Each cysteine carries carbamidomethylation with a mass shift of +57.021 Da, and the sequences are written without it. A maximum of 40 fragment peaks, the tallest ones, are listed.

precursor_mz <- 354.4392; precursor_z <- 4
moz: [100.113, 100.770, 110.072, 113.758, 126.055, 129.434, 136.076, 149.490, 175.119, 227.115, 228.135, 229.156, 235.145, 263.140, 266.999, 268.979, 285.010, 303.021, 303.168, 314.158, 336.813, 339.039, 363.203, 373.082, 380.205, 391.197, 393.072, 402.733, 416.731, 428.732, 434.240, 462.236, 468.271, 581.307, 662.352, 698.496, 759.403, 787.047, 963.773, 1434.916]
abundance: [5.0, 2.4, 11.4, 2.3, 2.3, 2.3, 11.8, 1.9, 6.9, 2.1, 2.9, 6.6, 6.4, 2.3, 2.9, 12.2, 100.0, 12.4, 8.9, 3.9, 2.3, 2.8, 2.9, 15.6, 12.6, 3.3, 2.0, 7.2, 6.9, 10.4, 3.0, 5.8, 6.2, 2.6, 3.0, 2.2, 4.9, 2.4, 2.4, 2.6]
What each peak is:
175.119 → y1 +R
468.271 → y4 +GVH
303.168 → y5 2+ +H
662.352 → y6 +G
759.403 → y7 +P
380.205 → y7 2+
428.732 → y8 2+ +P
263.140 → b2 +YV
391.197 → b4 +GA
462.236 → b5 +A
235.145 → a2
363.203 → a4
434.240 → a5
228.135 → int(VGA)
110.072 → imm. H
136.076 → imm. Y
Peptide call: YVGAAPPPGHGVHR
Chance of being right: 0.99
Modifications: none
Chemical formula: C64H95N21O16
Monoisotopic mass: 1413.7266 Da
Explained intensity: 33%
Bonds covered: 9 of 13
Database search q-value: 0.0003
Species: Mycobacterium tuberculosis
Neutral mass: 1413.728 Da
Order not shown by the fragments: Y1-V2, G3-A4, G11-H13

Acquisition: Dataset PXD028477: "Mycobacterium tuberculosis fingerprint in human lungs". Species listed for the study: Homo sapiens and Mycobacterium tuberculosis H37Rv. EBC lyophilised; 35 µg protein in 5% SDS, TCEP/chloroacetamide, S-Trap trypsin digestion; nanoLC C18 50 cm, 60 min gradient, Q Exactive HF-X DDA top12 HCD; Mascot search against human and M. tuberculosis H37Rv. The sample: material: exhaled breath condensate; extract: total protein, trypsin digest. Digestion protease: trypsin. Source instrument: Q Exactive HF-X.